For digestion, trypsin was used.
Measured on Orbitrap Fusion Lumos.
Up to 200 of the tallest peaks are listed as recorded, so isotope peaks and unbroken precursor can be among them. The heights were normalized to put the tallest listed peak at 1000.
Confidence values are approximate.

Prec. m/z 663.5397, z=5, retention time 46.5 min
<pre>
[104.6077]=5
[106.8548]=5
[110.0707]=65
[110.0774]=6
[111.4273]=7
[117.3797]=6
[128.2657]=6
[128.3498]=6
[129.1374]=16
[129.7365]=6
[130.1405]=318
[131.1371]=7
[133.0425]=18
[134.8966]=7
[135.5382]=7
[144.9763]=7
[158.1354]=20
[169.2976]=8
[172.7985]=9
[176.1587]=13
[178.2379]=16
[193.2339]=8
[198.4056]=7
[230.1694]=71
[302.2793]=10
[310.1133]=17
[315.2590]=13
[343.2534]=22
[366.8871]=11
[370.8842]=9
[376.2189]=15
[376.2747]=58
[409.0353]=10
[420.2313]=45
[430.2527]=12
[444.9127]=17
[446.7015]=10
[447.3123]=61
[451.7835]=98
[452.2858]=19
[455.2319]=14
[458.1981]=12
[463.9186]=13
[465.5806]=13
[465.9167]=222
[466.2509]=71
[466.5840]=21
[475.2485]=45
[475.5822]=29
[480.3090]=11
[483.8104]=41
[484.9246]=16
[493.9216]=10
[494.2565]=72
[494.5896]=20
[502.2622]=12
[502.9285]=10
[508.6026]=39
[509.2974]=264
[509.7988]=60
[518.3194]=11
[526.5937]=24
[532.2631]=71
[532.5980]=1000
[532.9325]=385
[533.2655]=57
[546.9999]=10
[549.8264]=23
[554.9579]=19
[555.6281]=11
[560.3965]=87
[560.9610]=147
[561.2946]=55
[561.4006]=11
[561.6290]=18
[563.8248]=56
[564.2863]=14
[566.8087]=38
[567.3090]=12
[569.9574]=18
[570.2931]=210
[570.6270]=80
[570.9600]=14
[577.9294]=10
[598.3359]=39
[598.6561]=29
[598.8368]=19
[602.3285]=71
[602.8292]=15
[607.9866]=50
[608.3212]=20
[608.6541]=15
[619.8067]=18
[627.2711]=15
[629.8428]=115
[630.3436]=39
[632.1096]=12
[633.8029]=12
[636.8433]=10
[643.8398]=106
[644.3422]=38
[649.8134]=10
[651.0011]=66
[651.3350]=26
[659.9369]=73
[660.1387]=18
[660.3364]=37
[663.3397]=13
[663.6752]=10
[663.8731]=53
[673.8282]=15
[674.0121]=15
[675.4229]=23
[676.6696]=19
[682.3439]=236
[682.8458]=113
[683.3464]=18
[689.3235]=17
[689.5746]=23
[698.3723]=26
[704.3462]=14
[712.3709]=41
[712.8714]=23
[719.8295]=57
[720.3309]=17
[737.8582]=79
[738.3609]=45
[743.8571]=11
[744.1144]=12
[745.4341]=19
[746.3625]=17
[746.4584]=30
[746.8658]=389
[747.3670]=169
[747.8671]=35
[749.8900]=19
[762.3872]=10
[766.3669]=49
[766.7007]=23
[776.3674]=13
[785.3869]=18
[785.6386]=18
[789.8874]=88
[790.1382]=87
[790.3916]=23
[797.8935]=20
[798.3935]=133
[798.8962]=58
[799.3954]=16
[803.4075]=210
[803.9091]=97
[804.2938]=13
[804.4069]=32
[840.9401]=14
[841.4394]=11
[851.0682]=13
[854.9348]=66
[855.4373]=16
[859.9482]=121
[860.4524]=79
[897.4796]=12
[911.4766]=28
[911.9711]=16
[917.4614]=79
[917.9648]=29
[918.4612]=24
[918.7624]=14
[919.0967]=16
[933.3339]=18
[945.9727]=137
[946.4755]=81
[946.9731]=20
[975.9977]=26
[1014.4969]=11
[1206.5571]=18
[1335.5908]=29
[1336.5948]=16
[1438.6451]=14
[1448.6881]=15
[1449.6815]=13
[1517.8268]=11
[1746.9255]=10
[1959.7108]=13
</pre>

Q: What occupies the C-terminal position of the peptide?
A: K, lysine.

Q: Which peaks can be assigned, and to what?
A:
376.2747,y1 +K[TMT6plex]
447.3123,y2 +A
560.3965,y3 +L
675.4229,y4 +D
746.4584,y5 +A
451.7835,y6++ +R
509.2974,y7++ +D
566.8087,y8++ +D
602.3285,y9++ +A
682.3439,y10++ +C[Carbamidomethyl]
455.2319,y10+++
746.8658,y11++ +E
803.4075,y12++ +L
859.9482,y13++ +L
917.4614,y14++ +D
945.9727,y15++ +G
1014.4969,y16++ +H
676.6696,y16+++
343.2534,b1 +[TMT6plex]-I
480.3090,b2 +H
483.8104,b4++ +K[TMT6plex]E
563.8248,b5++ +C[Carbamidomethyl]
376.2189,b5+++
643.8398,b6++ +C[Carbamidomethyl]
712.3709,b7++ +H
475.2485,b7+++
494.2565,b8+++ +G
798.3935,b9++ +D
532.5980,b9+++
854.9348,b10++ +L
570.2931,b10+++
911.4766,b11++ +L
607.9866,b11+++
975.9977,b12++ +E
651.0011,b12+++
704.3462,b13+++ +C[Carbamidomethyl]
766.3669,b15+++ +AD
1206.5571,b16++ +D
918.7624,b19+++ +RAD
673.8282,y10-NH3++
737.8582,y11-H2O++
789.8874,b9-NH3++
315.2590,a1
659.9369,parent-H2O^5
660.1387,parent-NH3^5
310.1133,int(HGD)
458.1981,int(ADDR)
110.0707,H immonium
133.0425,C(cam) immonium
230.1694,intact tag
129.1374,tag reporter
130.1405,tag reporter
131.1371,tag reporter
452.2858,y6++ 13C
475.5822,b7+++ 13C
494.5896,b8+++ 13C
509.7988,y7++ 13C
532.9325,b9+++ 13C
533.2655,b9+++ 13C2
561.4006,y3 13C
567.3090,y8++ 13C
570.6270,b10+++ 13C
570.9600,b10+++ 13C2
602.8292,y9++ 13C
608.3212,b11+++ 13C
608.6541,b11+++ 13C2
644.3422,b6++ 13C
651.3350,b12+++ 13C
660.3364,parent-NH3^5 13C
682.8458,y10++ 13C
683.3464,y10++ 13C2
712.8714,b7++ 13C
738.3609,y11-H2O++ 13C
747.3670,y11++ 13C
747.8671,y11++ 13C2
766.7007,b15+++ 13C
790.3916,b9-NH3++ 13C
798.8962,b9++ 13C
799.3954,b9++ 13C2
803.9091,y12++ 13C
804.4069,y12++ 13C2
855.4373,b10++ 13C
860.4524,y13++ 13C
911.9711,b11++ 13C
917.9648,y14++ 13C
918.4612,y14++ 13C2
919.0967,b19+++ 13C
946.4755,y15++ 13C
946.9731,y15++ 13C2

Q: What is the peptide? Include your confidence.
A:
1. [TMT6plex]-IHK[TMT6plex]EC[Carbamidomethyl]C[Carbamidomethyl]HGDLLEC[Carbamidomethyl]ADDRADLAK[TMT6plex], 99%

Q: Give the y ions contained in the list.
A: y1, y2, y3, y4, y5, y6, y7, y8, y9, y10, y11, y12, y13, y14, y15 and y16.